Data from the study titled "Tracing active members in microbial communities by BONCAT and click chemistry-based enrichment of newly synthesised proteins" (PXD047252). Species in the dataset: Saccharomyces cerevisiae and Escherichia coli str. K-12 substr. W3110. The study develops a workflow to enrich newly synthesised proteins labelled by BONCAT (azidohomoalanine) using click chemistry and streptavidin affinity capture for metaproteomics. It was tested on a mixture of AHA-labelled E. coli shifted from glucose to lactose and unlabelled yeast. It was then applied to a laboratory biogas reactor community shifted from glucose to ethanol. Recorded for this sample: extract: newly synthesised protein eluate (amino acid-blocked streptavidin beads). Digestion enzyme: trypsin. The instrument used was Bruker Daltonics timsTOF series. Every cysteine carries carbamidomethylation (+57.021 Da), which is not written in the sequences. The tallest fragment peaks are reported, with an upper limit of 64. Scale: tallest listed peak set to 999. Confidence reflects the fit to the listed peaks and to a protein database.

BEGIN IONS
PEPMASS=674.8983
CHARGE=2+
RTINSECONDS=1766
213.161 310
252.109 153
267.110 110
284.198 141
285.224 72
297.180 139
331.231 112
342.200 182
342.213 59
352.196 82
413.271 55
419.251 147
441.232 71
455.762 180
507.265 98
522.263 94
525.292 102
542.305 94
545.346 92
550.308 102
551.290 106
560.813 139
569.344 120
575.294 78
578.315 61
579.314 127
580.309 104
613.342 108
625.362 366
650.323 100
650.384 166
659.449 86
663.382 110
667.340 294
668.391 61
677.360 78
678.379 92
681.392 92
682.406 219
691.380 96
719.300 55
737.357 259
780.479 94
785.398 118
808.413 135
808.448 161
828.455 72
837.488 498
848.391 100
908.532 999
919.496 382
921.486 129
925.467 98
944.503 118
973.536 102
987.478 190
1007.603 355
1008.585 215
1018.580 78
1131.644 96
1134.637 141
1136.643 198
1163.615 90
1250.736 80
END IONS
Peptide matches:
1. VLEVAGVHNVLAK | very strong
Calculated monoisotopic mass: 1347.7874 Da
Mass error: -4.0 ppm
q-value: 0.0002
Organism: Escherichia coli
Precursor neutral mass: 1347.782 Da
Cleavage: one end was not made by the enzyme
Annotation:
b2	213.161
internal HN	252.109
internal VLA	284.198
y3	331.231
b3	342.200
y4-NH3	413.271
y8²⁺	419.251
y12²⁺	625.362
b7-H2O	650.384
b7	668.391
y6	681.392
y7	780.479
y8	837.488
y9	908.532
b9	919.496
y10	1007.603
b10	1018.580
b11	1131.644
y11	1136.643